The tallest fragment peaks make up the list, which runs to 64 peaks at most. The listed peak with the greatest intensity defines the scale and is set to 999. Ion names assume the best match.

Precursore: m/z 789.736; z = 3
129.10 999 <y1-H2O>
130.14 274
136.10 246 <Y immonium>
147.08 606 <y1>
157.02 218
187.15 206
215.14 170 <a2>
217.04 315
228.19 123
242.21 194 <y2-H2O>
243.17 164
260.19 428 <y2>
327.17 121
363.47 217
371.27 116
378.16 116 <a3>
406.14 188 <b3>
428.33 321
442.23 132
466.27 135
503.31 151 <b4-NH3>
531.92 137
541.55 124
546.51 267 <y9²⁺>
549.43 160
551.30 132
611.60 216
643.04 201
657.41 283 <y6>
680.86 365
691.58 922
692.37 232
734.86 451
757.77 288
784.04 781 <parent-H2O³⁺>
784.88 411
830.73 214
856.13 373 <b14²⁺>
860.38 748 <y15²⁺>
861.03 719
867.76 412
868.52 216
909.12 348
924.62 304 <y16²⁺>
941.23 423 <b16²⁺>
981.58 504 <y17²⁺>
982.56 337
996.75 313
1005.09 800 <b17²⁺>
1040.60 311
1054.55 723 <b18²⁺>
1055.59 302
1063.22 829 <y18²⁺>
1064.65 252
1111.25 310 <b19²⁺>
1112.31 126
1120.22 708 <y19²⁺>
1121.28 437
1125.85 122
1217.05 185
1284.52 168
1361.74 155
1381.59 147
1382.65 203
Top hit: KNYNQPSEVTDRYDLGQVIK, probability 99%
Calculated mass: 2366.1866 Da
Explained intensity: 48%
Bond coverage: 11 of 19
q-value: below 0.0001
Source protein: CaM kinase-like vesicle-associated protein (Camkv, Q3UHL1)
Protein positions: 12-31
Precursor neutral mass: 2366.186 Da
Stretches of unproven order: P6-D11, R12-D14, L15-G16

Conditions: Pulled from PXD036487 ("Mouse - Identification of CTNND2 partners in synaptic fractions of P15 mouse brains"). The sample under study is from Mus musculus. Recorded for this sample: strain: Swiss; material: brain synaptic membrane fraction; time: postnatal day 15. Peptides were generated by digestion with trypsin. Precursors were fragmented using HCD; instrument: Orbitrap Fusion. MS2 resolution: low (0.5 m/z tolerance).